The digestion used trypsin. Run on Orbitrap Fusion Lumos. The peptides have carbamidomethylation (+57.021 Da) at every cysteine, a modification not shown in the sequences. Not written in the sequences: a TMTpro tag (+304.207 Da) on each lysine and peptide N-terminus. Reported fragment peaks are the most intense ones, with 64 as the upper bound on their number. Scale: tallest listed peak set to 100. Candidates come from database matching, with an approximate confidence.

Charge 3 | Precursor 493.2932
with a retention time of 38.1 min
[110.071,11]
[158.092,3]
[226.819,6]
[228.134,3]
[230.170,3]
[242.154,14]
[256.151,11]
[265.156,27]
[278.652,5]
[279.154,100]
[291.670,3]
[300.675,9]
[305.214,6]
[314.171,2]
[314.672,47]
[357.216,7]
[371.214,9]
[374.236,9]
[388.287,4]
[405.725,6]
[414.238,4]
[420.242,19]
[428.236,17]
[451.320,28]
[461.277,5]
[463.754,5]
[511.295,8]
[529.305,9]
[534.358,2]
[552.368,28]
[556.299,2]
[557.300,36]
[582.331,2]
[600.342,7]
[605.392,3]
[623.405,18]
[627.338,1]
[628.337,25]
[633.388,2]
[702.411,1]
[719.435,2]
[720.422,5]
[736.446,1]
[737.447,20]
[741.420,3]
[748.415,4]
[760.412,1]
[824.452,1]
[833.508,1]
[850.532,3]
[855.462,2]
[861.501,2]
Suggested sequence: S(fo)HALNATK
Estimated confidence: highly likely
Calculated monoisotopic mass: 1476.8546 Da
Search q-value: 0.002
Neutral mass: 1476.858 Da
Order not shown by the fragments: none
Annotated peaks:
110.071  imm(H)
228.134  int LN
279.154  b2^2
305.214  whole tag
314.672  b3^2
371.214  b4^2
420.242  b1
428.236  b5^2
451.320  y1
463.754  b6^2
529.305  a2
534.358  y2-H2O
552.368  y2
557.300  b2
600.342  a3
605.392  y3-H2O
623.405  y3
628.337  b3
719.435  y4-H2O
720.422  y4-NH3
737.447  y4
741.420  b4
833.508  y5-NH3
850.532  y5
855.462  b5